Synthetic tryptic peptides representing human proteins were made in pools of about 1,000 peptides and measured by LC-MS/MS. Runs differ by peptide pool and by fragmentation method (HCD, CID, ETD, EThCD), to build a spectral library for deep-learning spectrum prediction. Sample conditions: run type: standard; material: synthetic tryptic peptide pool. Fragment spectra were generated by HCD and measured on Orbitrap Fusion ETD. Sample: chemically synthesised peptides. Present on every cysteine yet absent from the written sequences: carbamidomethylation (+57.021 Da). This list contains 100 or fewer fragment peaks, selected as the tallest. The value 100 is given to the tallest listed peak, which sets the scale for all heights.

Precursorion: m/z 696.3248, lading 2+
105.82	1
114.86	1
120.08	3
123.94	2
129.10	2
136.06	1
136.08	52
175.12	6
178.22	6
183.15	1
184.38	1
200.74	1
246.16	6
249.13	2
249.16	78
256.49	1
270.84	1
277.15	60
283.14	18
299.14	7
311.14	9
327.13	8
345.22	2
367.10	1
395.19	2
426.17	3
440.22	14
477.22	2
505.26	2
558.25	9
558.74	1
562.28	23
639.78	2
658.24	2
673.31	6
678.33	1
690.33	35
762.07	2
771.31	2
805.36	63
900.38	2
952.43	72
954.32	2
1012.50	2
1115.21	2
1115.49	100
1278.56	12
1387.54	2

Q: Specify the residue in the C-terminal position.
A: It is arginine (R).

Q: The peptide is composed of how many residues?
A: Residue count: 11.

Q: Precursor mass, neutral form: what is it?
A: Using (m/z − 1.00728) × 2, the mass is 1390.635 Da.

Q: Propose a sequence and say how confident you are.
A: IYYFDQGCVAR
ID confidence: 99%

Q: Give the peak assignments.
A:
F immonium 120.08
Y immonium 136.08
y1 175.12
y2 246.16
a2 249.16
b2 277.15
int. YF-CO 283.14
int. YY-CO 299.14
int. YF 311.14
int. YY 327.13
y3 345.22
int. YFD 426.17
b3 440.22
y4 505.26
y9++ 558.25
y5 562.28
y10++ 639.78
y6-NH3 673.31
y6 690.33
y7 805.36
y8 952.43
y9 1115.49
y10 1278.56

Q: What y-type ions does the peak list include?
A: y1, y2, y3, y4, y5, y6, y7, y8, y9 and y10.

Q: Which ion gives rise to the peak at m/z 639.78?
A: m/z 639.78 is y10++: the last 10 residues (YYFDQGCVAR), charge 2+.

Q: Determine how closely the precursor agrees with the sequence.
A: With a calculated m/z of 696.3243, the error comes to +0.8 ppm.

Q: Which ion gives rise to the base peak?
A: m/z 1115.49, ion y9, the last 9 residues (YFDQGCVAR), charge 1+.